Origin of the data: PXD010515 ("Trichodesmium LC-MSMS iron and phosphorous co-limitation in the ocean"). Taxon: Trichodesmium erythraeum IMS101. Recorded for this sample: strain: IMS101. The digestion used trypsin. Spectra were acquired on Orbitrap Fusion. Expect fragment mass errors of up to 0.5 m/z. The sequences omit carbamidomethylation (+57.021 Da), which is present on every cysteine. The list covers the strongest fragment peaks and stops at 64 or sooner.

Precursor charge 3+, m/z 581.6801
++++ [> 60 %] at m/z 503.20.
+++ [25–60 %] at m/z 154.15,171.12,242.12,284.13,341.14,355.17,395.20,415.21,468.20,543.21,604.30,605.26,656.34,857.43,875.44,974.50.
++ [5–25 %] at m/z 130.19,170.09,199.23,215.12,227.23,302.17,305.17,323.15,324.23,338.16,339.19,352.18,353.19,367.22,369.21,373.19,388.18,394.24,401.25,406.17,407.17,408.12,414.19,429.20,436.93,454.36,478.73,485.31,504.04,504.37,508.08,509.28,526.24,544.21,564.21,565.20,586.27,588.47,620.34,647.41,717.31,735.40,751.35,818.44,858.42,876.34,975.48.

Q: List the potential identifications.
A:
* STLLQIIVGTLTPTTGK: 0.99

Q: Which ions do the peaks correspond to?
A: 171.12 b2-H2O+ | 284.13 b3-H2O+ | 302.17 b3+ | 305.17 y3+ | 388.18 y4-H2O+ | 406.17 y4+ | 415.21 b4+ | 454.36 b9-H2O++ | 503.20 y5+ | 504.04 y5+ M+1 | 526.24 b5-NH3+ | 543.21 b5+ | 586.27 y6-H2O+ | 604.30 y6+ | 656.34 b6+ | 717.31 y7+ | 818.44 y8+ | 875.44 y9+ | 876.34 y9+ M+1 | 974.50 y10+ | 975.48 y10+ M+1

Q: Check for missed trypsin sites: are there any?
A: None present.

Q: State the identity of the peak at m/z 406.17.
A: m/z: 406.17 | Ion: y4+ | Description: the last 4 residues (TTGK), charge 1+

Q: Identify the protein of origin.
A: ABC transporter related (Tery_1362, Q116A0), residues 67 to 83.

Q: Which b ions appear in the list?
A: b3, b4, b5 and b6.